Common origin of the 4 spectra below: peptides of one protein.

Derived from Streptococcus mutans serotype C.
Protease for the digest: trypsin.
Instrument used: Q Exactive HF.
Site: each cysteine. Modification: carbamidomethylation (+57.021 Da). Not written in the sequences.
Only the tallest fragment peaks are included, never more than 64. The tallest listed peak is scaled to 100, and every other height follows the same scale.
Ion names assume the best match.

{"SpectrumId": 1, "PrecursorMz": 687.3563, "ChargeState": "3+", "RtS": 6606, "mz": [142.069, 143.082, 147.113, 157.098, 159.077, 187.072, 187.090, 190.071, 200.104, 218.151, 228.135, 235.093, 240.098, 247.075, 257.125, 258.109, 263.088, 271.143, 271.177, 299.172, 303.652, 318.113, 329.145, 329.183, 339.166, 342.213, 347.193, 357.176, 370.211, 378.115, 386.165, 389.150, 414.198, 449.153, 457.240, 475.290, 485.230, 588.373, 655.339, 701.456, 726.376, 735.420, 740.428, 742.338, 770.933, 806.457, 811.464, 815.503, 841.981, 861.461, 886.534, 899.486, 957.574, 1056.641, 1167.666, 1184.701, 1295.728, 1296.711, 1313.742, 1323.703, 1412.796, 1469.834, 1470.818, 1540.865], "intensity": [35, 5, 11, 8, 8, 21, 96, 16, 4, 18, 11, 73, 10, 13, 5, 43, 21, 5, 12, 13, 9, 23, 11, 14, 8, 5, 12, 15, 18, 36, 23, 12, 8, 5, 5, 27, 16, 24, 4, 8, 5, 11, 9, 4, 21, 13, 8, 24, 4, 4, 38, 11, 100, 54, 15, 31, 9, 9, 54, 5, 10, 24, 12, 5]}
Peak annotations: 143.08 is int. AA; 147.11 is y1; 157.10 is int. GV; 159.08 is int. DA-CO; 187.07 is int. DA; 200.10 is int. AAG; 218.15 is y2; 228.14 is int. QV; 235.09 is a2; 240.10 is int. EQ-H2O; 247.08 is int. MD; 257.13 is int. AAN; 258.11 is int. EQ; 263.09 is b2; 299.17 is int. QVA; 318.11 is int. MDA; 329.15 is int. DAAA; 329.18 is y3-H2O; 339.17 is int. VEQ-H2O; 347.19 is y3; 357.18 is int. VEQ; 370.21 is int. QVAA; 378.12 is b3; 389.15 is int. MDAA; 414.20 is int. GVEQ; 449.15 is b4; 475.29 is y4; 588.37 is y5; 701.46 is y6; 735.42 is y14 2+; 770.93 is y15 2+; 806.46 is y16 2+; 815.50 is y7; 841.98 is y17 2+; 886.53 is y8; 899.49 is y18 2+; 957.57 is y9; 1056.64 is y10; 1167.67 is y11-NH3; 1184.70 is y11; 1295.73 is y12-H2O; 1296.71 is y12-NH3; 1313.74 is y12; 1469.83 is y14; 1540.87 is y15
Proposed sequence: MMDAAAGVEQVAANIIKEAK
Confidence in the match: 0.99

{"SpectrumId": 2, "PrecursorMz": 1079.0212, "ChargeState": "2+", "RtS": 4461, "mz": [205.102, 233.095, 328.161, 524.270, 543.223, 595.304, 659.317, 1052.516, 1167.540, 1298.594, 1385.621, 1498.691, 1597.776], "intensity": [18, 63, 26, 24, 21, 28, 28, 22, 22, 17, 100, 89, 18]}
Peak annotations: 205.10 is a2; 233.10 is b2; 328.16 is int. VNN; 524.27 is y4; 543.22 is b5-NH3; 595.30 is y5; 659.32 is b6; 1052.52 is y9; 1167.54 is y10; 1298.59 is y11; 1385.62 is y12; 1498.69 is y13; 1597.78 is y14
Proposed sequence: TMVNNVISMDKDDVATFEK
Confidence in the match: 0.90

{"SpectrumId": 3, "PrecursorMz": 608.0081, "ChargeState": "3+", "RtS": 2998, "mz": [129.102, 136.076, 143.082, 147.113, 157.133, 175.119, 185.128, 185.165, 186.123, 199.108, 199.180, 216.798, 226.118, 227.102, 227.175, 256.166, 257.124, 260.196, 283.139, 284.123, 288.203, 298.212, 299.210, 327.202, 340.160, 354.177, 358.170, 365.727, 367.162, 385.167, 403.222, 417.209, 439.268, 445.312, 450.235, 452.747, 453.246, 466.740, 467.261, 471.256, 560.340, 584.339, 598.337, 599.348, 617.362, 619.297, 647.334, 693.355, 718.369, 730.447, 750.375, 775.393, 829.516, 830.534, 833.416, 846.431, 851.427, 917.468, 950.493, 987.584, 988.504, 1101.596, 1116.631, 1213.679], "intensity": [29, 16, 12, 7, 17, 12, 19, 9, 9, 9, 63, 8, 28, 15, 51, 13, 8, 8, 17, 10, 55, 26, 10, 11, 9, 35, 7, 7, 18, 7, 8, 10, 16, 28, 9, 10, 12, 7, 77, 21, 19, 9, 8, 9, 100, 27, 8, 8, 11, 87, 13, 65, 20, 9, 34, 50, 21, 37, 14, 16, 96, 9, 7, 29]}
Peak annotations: 129.10 is y1-H2O; 143.08 is b2; 147.11 is y1; 257.12 is int. QGA; 260.20 is y2; 283.14 is int. PQG; 284.12 is int. PEG; 299.21 is int. GKL; 354.18 is int. APQG; 358.17 is int. GDGK; 365.73 is y7 2+; 445.31 is y4; 467.26 is int. PQGAI; 560.34 is y5; 598.34 is y12-H2O 2+; 599.35 is y6-H2O; 617.36 is y6; 730.45 is y7; 829.52 is y8; 987.58 is y10; 1116.63 is y11; 1213.68 is y12
Proposed sequence: AAPQGAIPEGTVIGDGKLK
Confidence in the match: 0.99

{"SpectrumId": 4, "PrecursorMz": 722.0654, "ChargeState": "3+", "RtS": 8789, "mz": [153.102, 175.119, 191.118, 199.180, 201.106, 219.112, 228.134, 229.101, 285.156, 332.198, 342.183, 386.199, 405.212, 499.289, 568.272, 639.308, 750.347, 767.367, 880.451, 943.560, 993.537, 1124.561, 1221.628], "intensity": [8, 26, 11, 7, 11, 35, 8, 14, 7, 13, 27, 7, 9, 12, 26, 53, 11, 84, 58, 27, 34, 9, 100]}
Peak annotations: 175.12 is y1; 191.12 is a2; 201.11 is int. PM-CO; 219.11 is b2; 228.13 is int. LN; 229.10 is int. PM; 285.16 is int. GLN; 332.20 is b3; 342.18 is int. LPM; 405.21 is y3; 568.27 is y4; 639.31 is y5; 750.35 is y6-NH3; 767.37 is y6; 880.45 is y7; 943.56 is b9; 993.54 is y8; 1221.63 is y10
Proposed sequence: FAIITGLNLPMLIQAYTER
Confidence in the match: 0.99

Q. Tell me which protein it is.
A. PTS system mannose-specific EIIAB component (IGS65_009095, A0AAX1K2V9).

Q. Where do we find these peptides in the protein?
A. FAIITGLNLPMLIQAYTER (89-107), MMDAAAGVEQVAANIIKEAK (108-127), AAPQGAIPEGTVIGDGKLK (151-169), TMVNNVISMDKDDVATFEK (281-299).

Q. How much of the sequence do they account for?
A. 23% of the sequence (77 out of 330 residues).